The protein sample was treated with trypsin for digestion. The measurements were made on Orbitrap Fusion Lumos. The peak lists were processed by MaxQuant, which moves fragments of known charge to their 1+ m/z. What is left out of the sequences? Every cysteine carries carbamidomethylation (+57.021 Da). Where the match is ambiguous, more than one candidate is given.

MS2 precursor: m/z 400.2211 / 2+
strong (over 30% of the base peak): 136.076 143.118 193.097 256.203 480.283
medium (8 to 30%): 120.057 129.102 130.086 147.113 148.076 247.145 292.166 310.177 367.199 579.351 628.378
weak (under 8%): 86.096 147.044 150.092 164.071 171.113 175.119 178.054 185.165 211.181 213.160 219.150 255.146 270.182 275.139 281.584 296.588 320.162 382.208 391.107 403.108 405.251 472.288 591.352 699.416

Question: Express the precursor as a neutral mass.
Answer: Mass (neutral) 798.428 Da, computed as (m/z − 1.00728) × 2.

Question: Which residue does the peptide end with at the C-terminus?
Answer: Lysine (K)

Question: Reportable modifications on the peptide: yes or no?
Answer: No modifications to list.

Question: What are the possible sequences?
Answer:
1. TAFLGYK (confidence 95%)

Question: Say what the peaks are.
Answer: 86.096 = imm(L/I), 129.102 = y1-H2O, 130.086 = y1-NH3, 136.076 = imm(Y), 147.113 = y1, 292.166 = a3, 310.177 = y2, 320.162 = b3, 367.199 = y3, 480.283 = y4

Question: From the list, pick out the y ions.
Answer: y1, y2, y3 and y4.

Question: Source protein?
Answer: Large ribosomal subunit protein uL3-like (Rpl3l, E9PWZ3), residues 44 to 50; it is shared, with other genes numbering 1.

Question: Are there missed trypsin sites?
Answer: No.